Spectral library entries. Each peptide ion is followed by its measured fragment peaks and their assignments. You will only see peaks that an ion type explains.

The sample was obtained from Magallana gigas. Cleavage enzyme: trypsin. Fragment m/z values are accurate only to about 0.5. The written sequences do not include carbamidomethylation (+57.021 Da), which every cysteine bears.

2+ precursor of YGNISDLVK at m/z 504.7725
[561.29, 100] [y5]
[496.09, 94] [prec-H2O++]
[788.42, 43] [y7]
[674.43, 35] [y6]
[845.43, 35] [y8]
[335.23, 23] [b3]
[448.24, 20] [b4]
[562.33, 18] [y5 iso1]
[221.13, 13] [b2]
[474.32, 12] [y4]
[789.43, 11] [y7 iso1]
[862.39, 9] [b8]
[846.43, 9] [y8 iso1]
[394.88, 8] [y7++]
[675.42, 8] [y6 iso1]
[359.35, 8] [y3]
[650.31, 6] [b6]
[246.32, 4] [y2]
[746.33, 4] [b7-NH3]
[828.40, 4] [y8-NH3]
[518.33, 4] [b5-NH3]
Match probability: 99%

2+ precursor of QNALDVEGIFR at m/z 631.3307
[622.54, 100] [prec-H2O++]
[613.40, 24] [a6]
[621.48, 13] [y5]
[835.49, 12] [y7]
[525.28, 11] [b5-NH3]
[720.47, 7] [y6]
[492.38, 7] [y4]
[322.32, 5] [y2]
[948.55, 4] [y8]
[836.46, 4] [y7 iso1]
[1019.59, 3] [y9]
[410.32, 2] [b4-NH3]
[524.44, 2] [b5-H2O]
[721.50, 2] [y6 iso1]
[526.28, 2] [b5-NH3 iso1]
[949.55, 2] [y8 iso1]
[493.33, 1] [y4 iso1]
[1020.58, 1] [y9 iso1]
[314.25, 1] [b3]
[427.30, 1] [b4]
Match probability: 99%

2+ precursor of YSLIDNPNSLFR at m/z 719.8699
[962.47, 100] [y8]
[733.45, 73] [y6]
[847.50, 61] [y7]
[710.71, 53] [prec-H2O++]
[594.94, 37] [y10++]
[963.50, 37] [y8 iso1]
[1075.56, 31] [y9]
[346.27, 22] [b3-H2O]
[689.40, 21] [b6-NH3]
[734.46, 20] [y6 iso1]
[848.46, 17] [y7 iso1]
[706.43, 16] [b6]
[1076.53, 15] [y9 iso1]
[592.35, 13] [b5]
[477.37, 13] [b4]
[449.36, 12] [a4]
[322.27, 12] [y2]
[435.41, 12] [y3]
[707.57, 8] [b6 iso1]
[364.28, 8] [b3]
[574.36, 8] [b5-H2O]
[636.39, 7] [y5]
[690.36, 6] [b6-NH3 iso1]
[1188.61, 6] [y10]
[1117.56, 5] [b10]
[538.46, 5] [y9++]
[638.46, 5] [y11++]
[1189.60, 4] [y10 iso1]
[1118.57, 4] [b10 iso1]
Match probability: 99%

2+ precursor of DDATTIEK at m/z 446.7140
[437.49, 100] [prec-H2O++]
[662.37, 29] [y6]
[591.34, 16] [y5]
[231.12, 12] [b2]
[490.31, 8] [y4]
[599.30, 8] [b6-H2O]
[302.17, 5] [b3]
[663.31, 3] [y6 iso1]
[403.20, 3] [b4]
[203.16, 3] [a2]
[276.25, 3] [y2]
[728.34, 2] [b7-H2O]
[746.29, 2] [b7]
[592.28, 2] [y5 iso1]
Match probability: 90%

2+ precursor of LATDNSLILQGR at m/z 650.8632
[642.02, 100] [prec-H2O++]
[473.33, 35] [y4]
[586.39, 20] [y5]
[558.86, 16] [y10++]
[360.28, 13] [y3]
[699.47, 12] [y6]
[811.45, 10] [b8-NH3]
[786.47, 10] [y7]
[550.01, 10] [y10-H2O++]
[828.40, 9] [b8]
[1069.51, 7] [b10]
[810.51, 7] [b8-H2O]
[941.50, 7] [b9]
[1116.55, 7] [y10]
[698.36, 6] [b7-NH3]
[900.52, 6] [y8]
[697.40, 6] [b7-H2O]
[232.19, 6] [y2]
[924.48, 6] [b9-NH3]
[812.42, 4] [b8-NH3 iso1]
[474.35, 4] [y4 iso1]
[715.35, 4] [b7]
[1015.51, 4] [y9]
[584.33, 4] [b6-H2O]
[829.44, 4] [b8 iso1]
[700.41, 4] [y6 iso1]
[587.34, 4] [y5 iso1]
Match probability: 99%